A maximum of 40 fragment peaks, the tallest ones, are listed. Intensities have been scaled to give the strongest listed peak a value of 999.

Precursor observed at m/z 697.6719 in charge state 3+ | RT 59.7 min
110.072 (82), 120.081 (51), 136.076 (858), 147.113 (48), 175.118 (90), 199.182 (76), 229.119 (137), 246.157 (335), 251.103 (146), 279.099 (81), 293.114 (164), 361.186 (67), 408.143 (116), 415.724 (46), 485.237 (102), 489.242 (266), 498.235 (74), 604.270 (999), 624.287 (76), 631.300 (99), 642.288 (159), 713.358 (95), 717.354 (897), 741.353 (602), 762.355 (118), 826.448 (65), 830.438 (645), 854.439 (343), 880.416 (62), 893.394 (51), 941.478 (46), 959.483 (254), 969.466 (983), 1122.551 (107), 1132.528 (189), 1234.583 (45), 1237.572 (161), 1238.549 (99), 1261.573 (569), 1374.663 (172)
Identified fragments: 147.113 [y_1] | 969.466 [y_9] | 485.237 [y_9^2] | 1132.528 [y_10] | 1261.573 [y_11] | 631.300 [y_11^2] | 830.438 [b_8] | 415.724 [b_8^2] | 959.483 [b_9] | 1122.551 [b_10] | 941.478 [b_9-H2O] | 1374.663 [b_13-NH3] | 229.119 [int EV] | 251.103 [int YS] | 279.099 [int DY] | 293.114 [int EY] | 136.076 [Y immonium]
Suggested sequence: SGNKSEVKEYLVGDYSMGK
Est. probability: 0.60
Measured neutral mass: 2089.994 Da

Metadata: Material from Mus musculus was analysed. Proteins were proteolysed with trypsin. How were the spectra acquired? On Orbitrap Exploris 480, using HCD.